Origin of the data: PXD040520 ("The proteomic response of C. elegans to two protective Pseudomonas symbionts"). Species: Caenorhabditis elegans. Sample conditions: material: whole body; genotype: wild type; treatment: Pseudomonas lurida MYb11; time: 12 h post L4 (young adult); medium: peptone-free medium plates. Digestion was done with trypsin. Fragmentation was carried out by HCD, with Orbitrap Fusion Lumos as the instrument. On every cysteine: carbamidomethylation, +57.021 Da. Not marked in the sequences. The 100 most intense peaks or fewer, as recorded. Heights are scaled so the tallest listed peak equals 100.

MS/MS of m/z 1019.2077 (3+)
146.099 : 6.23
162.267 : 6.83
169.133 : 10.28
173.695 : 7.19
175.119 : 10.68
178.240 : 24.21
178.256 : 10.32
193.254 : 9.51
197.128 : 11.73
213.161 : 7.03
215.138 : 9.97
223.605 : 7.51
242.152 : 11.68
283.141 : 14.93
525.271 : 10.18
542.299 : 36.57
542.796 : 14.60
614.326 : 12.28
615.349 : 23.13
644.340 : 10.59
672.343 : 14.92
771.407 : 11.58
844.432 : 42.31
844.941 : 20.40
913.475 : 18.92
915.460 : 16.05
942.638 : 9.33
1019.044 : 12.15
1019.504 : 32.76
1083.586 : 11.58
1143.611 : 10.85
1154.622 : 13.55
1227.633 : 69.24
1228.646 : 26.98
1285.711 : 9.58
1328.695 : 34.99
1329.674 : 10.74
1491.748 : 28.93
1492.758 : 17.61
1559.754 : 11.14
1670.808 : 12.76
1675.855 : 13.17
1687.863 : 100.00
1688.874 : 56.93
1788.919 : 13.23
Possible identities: {"FPNAELVAALGALTPVYTPLNVREEENK": "90%"}
PTMs: none; Elemental formula: C138H219N35O43; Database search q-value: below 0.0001; Species: Caenorhabditis elegans; Measured neutral mass: 3054.601 Da; Residues the ladder does not order: F1-L6, L10-G11, P15-V16, P19-K28
Interpreted peaks: 1227.633 [y10]; 614.326 [y10^2]; 1328.695 [y11]; 1491.748 [y12]; 1687.863 [y14]; 844.432 [y14^2]; 1788.919 [y15]; 672.343 [b6]; 771.407 [b7]; 913.475 [b9]; 1083.586 [b11]; 1154.622 [b12]; 644.340 [a6]; 169.133 [internal PV-CO]; 197.128 [internal PV]; 213.161 [internal LV]; 215.138 [internal LT]; 242.152 [internal VAA]; 283.141 [internal PNA]; 525.271 [internal PNAEL]; 844.941 [y14^2 M+1]; 1228.646 [y10 M+1]; 1492.758 [y12 M+1]; 1688.874 [y14 M+1]